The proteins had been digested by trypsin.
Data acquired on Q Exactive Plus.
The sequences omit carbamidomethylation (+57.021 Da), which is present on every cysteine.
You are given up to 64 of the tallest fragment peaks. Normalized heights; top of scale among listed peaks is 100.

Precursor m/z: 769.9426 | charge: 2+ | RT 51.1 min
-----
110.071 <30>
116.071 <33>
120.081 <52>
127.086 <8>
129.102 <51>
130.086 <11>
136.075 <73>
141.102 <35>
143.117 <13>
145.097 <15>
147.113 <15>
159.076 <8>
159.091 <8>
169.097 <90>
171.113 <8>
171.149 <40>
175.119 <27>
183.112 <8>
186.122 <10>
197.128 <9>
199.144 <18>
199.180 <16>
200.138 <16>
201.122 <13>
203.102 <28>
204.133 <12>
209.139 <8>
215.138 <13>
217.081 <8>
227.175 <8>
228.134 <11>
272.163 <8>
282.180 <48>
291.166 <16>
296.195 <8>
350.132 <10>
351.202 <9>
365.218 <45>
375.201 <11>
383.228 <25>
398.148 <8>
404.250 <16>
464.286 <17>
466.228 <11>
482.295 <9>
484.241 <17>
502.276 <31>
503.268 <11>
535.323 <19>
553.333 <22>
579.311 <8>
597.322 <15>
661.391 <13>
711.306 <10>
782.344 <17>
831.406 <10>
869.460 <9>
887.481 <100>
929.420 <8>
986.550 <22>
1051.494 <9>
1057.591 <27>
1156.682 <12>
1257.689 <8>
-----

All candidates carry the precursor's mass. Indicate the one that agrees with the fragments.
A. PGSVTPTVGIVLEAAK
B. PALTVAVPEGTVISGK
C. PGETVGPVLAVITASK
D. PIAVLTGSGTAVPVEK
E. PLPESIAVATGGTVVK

Option B. Ion types: b and y; matched: 1 for A, 13 for B, 2 for C, 4 for D and 2 for E.

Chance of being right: 0.99
Identified fragments:
129.102,y1-H2O
130.086,y1-NH3
141.102,a2
143.117,int. VA-CO
147.113,y1
159.076,int. GT
169.097,b2
171.113,int. VA
183.112,int. TV-H2O
186.122,y2-H2O
197.128,int. VP
201.122,int. TV
204.133,y2
215.138,int. LT
282.180,b3
291.166,y3
365.218,b4-H2O
383.228,b4
404.250,y4
464.286,b5-H2O
482.295,b5
484.241,int. PEGTV
535.323,b6-H2O
553.333,b6
597.322,int. PEGTVI
661.391,y7
887.481,y9
986.550,y10
1057.591,y11